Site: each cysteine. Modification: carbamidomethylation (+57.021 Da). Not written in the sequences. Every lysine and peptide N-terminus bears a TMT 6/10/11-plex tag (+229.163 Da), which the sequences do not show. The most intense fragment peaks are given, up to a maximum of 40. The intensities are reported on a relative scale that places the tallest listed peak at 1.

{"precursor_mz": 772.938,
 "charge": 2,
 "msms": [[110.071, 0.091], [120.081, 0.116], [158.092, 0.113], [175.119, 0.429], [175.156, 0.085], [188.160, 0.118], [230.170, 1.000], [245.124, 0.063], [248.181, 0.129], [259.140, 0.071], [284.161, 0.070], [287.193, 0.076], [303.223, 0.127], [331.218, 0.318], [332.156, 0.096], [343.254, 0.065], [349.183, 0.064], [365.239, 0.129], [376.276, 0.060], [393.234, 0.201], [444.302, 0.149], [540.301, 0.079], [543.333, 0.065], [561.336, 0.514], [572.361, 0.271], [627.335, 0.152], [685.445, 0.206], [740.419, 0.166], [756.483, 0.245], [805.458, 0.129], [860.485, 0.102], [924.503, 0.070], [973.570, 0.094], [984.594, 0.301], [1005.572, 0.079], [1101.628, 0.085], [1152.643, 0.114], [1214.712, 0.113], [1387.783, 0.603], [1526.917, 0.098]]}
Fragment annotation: 175.119 (y1) | 805.458 (y7) | 1005.572 (y9) | 1152.643 (y10) | 393.234 (b1) | 540.301 (b2) | 627.335 (b3) | 740.419 (b4) | 924.503 (b6) | 158.092 (y1-NH3) | 259.140 (y2-NH3) | 365.239 (a1) | 284.161 (int. PSV) | 120.081 (Imm-F) | 230.170 (cleaved tag)
Leading candidate: YFSLPSVVFTR
Probability correct: 99%
Could also be: n/a
Chemical formula: C72[13C]4H114N15[15N]O18
Calculated monoisotopic mass: 1543.8602 Da
Backbone bonds with an ion: 6 of 10
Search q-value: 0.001
Protein match: UDP-glucuronosyltransferase 1A10 (UGT1A10, Q9HAW8)

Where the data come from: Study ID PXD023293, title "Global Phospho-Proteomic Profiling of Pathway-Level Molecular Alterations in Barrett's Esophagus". Source organism: Homo sapiens. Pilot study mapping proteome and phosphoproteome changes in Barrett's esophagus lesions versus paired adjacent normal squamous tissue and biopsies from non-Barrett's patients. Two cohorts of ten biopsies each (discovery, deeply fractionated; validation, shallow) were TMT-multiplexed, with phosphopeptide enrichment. Sample conditions: material: esophageal biopsy; multiplexed: Barrett's esophagus, paired adjacent normal and non-Barrett's control biopsies. Protease: trypsin. Which instrument? Q Exactive HF-X. Where isotope peaks gave a fragment's charge, it was converted to its singly charged m/z.